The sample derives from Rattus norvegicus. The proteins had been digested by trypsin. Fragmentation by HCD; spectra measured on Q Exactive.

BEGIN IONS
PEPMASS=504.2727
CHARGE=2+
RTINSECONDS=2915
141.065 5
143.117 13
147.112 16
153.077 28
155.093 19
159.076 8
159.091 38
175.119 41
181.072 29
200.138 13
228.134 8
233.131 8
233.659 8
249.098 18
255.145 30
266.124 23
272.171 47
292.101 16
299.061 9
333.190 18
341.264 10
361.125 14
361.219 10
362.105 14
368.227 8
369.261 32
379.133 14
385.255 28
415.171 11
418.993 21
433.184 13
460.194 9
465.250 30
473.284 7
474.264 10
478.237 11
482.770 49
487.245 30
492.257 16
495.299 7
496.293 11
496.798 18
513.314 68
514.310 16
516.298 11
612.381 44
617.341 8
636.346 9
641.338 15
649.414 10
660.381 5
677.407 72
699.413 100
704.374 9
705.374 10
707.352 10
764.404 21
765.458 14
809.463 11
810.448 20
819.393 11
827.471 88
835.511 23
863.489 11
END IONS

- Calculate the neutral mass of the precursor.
  M = (m/z − 1.00728) × 2 = 1006.531 Da.

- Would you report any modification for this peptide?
  Yes, the peptide carries carbamylation on the N-terminus.

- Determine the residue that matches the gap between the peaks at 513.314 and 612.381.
  That is a gap of 99.067, so it matches valine (V) (residue mass 99.068).

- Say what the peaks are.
  y1	175.119
y2	272.171
y3	385.255
y4	513.314
y5	612.381
y6	699.413
y7	827.471
b1	181.072
y2-NH3	255.145
y3-NH3	368.227
y4-H2O	495.299
y7-H2O	809.463
y7-NH3	810.448
b2-NH3	292.101
b3-NH3	379.133
a1	153.077
internal-VQ-CO	200.138
internal-VQ	228.134

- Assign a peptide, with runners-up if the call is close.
  #1 (carb)-HQSVQLPR 90%

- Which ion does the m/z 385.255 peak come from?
  m/z 385.255 is assigned as y3, that is, the last 3 residues (LPR), charge 1+.

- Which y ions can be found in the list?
  y1, y2, y3, y4, y5, y6 and y7.

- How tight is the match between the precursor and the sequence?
  The m/z calculates to 504.2727, so the error is 0.0 ppm.

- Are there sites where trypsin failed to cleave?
  Zero missed sites.